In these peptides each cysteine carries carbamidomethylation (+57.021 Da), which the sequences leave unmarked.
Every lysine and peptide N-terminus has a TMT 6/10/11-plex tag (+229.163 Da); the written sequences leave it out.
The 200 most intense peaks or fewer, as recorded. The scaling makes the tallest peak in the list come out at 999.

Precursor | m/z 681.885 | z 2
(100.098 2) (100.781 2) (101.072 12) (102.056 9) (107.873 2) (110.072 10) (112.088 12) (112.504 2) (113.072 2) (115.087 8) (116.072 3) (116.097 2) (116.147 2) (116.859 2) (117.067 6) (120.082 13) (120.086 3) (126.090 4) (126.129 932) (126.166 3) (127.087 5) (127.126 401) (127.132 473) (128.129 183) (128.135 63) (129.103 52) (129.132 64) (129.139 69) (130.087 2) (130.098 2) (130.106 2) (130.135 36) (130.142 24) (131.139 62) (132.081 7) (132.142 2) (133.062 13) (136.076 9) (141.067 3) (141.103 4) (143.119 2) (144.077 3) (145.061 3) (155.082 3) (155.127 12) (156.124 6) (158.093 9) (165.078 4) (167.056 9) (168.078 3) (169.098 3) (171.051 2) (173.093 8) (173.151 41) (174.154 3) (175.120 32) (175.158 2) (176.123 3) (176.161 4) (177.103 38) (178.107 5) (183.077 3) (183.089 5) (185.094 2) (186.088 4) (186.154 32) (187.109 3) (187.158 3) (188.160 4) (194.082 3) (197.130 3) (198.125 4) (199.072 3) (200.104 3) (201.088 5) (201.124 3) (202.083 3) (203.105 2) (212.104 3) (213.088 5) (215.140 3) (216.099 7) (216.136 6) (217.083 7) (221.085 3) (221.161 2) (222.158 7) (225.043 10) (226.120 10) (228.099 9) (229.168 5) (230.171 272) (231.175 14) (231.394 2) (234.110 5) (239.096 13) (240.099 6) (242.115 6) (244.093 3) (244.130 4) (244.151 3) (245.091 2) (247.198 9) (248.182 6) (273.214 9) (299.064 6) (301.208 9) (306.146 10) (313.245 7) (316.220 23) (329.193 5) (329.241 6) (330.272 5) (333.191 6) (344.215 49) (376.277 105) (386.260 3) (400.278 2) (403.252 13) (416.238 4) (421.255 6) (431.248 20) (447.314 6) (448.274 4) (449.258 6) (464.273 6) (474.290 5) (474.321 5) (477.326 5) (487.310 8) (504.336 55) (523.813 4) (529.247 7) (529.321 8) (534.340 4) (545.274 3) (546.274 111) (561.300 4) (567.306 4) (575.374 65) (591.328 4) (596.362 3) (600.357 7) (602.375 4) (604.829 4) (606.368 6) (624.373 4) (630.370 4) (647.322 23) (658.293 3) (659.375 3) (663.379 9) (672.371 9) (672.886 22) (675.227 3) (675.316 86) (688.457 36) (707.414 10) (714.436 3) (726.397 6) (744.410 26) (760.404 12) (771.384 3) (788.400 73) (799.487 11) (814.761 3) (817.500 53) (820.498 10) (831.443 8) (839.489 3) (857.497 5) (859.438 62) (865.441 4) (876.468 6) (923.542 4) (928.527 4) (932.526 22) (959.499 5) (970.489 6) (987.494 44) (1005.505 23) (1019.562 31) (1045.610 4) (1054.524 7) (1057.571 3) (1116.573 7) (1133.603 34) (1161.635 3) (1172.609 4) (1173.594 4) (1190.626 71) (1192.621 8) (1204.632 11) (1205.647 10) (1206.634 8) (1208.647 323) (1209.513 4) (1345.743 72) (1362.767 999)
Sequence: NSDELAQK (confidence 99%)
Intensity explained: 76%
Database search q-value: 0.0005
Observed mass: 1361.755 Da
Residues the ladder does not order: none
Peak identities: 101.072 -> immonium Q | 102.056 -> immonium E | 126.129 -> reporter | 127.126 -> reporter | 127.132 -> reporter | 128.129 -> reporter | 128.135 -> reporter | 129.132 -> reporter | 129.139 -> reporter | 130.135 -> reporter | 130.142 -> reporter | 131.139 -> reporter | 132.142 -> reporter 13C | 230.171 -> tag ion | 231.175 -> tag ion 13C | 316.220 -> a1 | 344.215 -> b1 | 376.277 -> y1 | 403.252 -> a2 | 431.248 -> b2 | 487.310 -> y2-NH3 | 504.336 -> y2 | 529.247 -> b3-NH3 | 546.274 -> b3 | 575.374 -> y3 | 647.322 -> a4 | 658.293 -> b4-NH3 | 672.886 -> p-H2O++ | 675.316 -> b4 | 688.457 -> y4 | 760.404 -> a5 | 788.400 -> b5 | 799.487 -> y5-H2O | 817.500 -> y5 | 831.443 -> a6 | 859.438 -> b6 | 932.526 -> y6 | 959.499 -> a7 | 987.494 -> b7 | 1019.562 -> y7 | 1362.767 -> p

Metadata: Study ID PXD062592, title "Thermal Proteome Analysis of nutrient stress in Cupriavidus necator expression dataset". Sample from Cupriavidus necator H16. The sample: strain: H16; material: cells. Peptides were generated by digestion with trypsin. The instrument was Q Exactive. Fragment peaks have been charge-reduced to 1+ wherever their charge could be determined.